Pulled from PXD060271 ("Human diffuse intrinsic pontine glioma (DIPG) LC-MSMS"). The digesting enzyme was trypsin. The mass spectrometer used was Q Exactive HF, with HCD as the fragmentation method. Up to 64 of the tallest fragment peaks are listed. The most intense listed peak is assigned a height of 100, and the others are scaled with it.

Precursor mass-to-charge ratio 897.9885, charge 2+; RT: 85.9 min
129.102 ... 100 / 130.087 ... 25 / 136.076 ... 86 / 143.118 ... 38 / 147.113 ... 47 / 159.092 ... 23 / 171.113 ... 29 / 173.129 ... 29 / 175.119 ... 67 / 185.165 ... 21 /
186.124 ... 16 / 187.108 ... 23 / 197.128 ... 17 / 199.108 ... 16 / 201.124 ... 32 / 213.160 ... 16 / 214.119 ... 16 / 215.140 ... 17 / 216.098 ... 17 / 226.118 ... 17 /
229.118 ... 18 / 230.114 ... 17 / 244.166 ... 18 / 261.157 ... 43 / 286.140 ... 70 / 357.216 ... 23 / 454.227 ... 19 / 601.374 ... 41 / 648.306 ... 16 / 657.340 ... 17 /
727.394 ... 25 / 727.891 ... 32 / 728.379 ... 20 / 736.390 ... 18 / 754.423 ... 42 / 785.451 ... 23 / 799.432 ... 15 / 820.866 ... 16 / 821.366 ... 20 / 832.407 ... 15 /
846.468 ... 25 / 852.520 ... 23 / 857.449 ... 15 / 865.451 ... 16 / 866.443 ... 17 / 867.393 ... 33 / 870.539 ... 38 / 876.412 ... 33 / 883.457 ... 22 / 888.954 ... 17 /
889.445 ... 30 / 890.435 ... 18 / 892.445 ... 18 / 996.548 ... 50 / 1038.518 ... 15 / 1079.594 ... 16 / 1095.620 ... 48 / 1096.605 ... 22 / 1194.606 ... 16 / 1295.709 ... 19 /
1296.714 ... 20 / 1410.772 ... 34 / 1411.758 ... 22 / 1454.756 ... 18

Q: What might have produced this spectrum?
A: GLDVDSLVIEH[Oxidation]IQVNK (confidence 90%)

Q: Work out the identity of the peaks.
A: 129.102 = y1-18, 130.087 = y1-17, 143.118 = a2, 147.113 = y1, 171.113 = b2, 261.157 = y2, 286.140 = b3, 601.374 = y5, 754.423 = y6, 799.432 = b8, 865.451 = y7-18, 866.443 = y7-17, 883.457 = y7, 996.548 = y8, 1095.620 = y9, 1194.606 = b11, 1410.772 = y12

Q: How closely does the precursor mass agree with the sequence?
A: The calculated m/z is 897.9834, so the error is +5.6 ppm.

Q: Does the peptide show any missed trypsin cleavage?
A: Zero.

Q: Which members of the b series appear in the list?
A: b2, b3, b8 and b11.